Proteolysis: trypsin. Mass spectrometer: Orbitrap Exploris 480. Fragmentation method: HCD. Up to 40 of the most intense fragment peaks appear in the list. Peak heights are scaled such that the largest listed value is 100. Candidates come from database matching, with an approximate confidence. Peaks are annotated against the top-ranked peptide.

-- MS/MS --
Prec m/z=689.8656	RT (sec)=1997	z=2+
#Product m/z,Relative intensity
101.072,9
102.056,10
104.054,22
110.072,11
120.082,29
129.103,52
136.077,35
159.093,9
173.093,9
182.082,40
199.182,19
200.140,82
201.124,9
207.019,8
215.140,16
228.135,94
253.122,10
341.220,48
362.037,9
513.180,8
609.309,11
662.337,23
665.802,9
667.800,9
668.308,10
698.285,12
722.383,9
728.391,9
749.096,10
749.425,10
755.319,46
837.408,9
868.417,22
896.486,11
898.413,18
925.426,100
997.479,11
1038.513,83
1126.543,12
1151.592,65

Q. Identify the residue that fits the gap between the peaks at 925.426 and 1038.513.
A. The interval measures 113.087 and matches leucine or isoleucine (L/I), residue mass 113.084.

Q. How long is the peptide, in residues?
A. Peptide length = 13 residues.

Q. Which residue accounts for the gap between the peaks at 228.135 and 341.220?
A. The gap amounts to 113.085; the matching residue is leucine or isoleucine (L/I) at residue mass 113.084.

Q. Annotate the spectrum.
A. 182.082: y1 +Y, 755.319: y7, 925.426: y9 +GI, 1038.513: y10 +I, 1151.592: y11 +I, 228.135: b2 +NI, 341.220: b3 +I, 200.140: a2, 104.054: imm. M, 136.077: imm. Y

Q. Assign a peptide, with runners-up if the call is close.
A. NIIIGIGGRMDGY
Confidence: confident

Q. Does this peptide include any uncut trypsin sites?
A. The missed-cleavage count is 1, with no cut after R9.

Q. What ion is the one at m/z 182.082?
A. m/z 182.082, ion y1, the last residue (Y), charge 1+.

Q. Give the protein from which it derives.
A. Formate--tetrahydrofolate ligase (fhs, A0A6N7ITA8, Desulfofundulus thermobenzoicus), residues 197 to 209 (other genes whose proteins hold it: 1).

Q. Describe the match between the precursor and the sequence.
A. Theory gives m/z 689.8610; the error is then +6.7 ppm.